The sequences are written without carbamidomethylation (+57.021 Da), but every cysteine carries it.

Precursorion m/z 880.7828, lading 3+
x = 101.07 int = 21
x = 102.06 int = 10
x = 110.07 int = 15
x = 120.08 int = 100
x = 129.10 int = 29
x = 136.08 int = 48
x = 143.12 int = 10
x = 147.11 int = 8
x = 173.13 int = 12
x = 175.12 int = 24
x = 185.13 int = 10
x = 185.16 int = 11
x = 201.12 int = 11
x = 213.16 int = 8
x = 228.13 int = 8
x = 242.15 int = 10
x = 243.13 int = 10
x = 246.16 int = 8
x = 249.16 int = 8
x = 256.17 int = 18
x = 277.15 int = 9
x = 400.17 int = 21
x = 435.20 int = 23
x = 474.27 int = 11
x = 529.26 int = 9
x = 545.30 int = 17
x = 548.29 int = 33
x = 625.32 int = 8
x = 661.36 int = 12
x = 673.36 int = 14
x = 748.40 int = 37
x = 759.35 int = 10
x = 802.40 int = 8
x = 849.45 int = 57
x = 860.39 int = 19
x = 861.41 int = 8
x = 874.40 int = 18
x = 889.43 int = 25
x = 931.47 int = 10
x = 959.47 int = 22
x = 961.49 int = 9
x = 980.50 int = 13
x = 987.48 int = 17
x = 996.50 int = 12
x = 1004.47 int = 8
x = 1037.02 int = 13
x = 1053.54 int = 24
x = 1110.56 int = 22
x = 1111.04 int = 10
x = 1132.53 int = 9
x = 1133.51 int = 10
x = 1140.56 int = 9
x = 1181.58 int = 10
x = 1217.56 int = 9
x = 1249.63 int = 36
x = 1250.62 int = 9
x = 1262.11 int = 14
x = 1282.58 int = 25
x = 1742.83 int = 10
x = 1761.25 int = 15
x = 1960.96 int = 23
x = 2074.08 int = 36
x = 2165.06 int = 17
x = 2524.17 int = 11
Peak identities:
101.07 immonium Q
102.06 immonium E
185.13 b2
529.26 y4
759.35 y6
860.39 y7
959.47 y8
1217.56 y10
Potential peptides:
#1 ALQAEISDLQLQLEEVTTESQER(+10.01) - medium, 75%

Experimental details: Organism: Gallus gallus. Enzyme: trypsin. The peptides were measured on LTQ Orbitrap Velos.